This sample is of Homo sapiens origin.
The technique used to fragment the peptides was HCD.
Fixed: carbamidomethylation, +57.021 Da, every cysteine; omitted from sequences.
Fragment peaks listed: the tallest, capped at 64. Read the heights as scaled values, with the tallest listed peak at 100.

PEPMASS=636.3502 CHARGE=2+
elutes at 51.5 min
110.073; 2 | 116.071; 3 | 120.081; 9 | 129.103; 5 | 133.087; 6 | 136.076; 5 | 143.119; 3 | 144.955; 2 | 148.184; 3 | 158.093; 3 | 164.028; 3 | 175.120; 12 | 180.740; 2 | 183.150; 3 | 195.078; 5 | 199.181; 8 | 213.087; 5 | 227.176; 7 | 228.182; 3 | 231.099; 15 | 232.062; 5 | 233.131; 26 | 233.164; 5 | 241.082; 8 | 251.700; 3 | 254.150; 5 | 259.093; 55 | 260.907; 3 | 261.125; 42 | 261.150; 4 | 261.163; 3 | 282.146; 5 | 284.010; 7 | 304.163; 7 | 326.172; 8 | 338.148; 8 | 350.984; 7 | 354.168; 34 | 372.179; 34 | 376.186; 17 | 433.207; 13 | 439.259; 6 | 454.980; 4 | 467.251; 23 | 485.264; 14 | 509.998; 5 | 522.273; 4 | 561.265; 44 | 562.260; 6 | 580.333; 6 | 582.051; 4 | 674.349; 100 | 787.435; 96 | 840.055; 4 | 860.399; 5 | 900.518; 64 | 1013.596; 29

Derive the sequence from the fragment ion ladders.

The uncharged mass of the precursor at m/z 636.3502 (2+) is 1270.686 Da.

The y series is read from the C-terminus and starts from water plus a proton (19.018):
y1 175.120: +156.102 = R
y2 304.163: +129.043 = E
y3 433.207: +129.044 = E
y4 561.265: +128.058 = Q
y5 674.349: +113.084 = L/I
y6 787.435: +113.086 = L/I
y7 900.518: +113.083 = L/I
y8 1013.596: +113.078 = L/I
Subtract the last y ion from the whole peptide (MH+): 258.10 = tentatively E + E

b series, read from the N-terminus, starting from a proton (1.007):
b2 259.093: +258.086 = tentatively E + E
b3 372.179: +113.086 = L/I
b4 485.264: +113.085 = L/I

Together the steps give (258.086 Da)LLLLQEER, with each open stretch written as its mass. Any L could be I.

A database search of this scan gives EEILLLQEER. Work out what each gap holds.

Gap 258.086 -> EE (258.085)
Total: 1270.677 Da calculated, 1270.686 Da from the precursor.

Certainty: 0.99
Peak assignments:
mz,ion
175.120,y1
304.163,y2
433.207,y3
561.265,y4
674.349,y5
787.435,y6
900.518,y7
1013.596,y8
259.093,b2
372.179,b3
485.264,b4
158.093,y1-NH3
241.082,b2-H2O
354.168,b3-H2O
467.251,b4-H2O
580.333,b5-H2O
231.099,a2
199.181,internal IL-CO
227.176,internal IL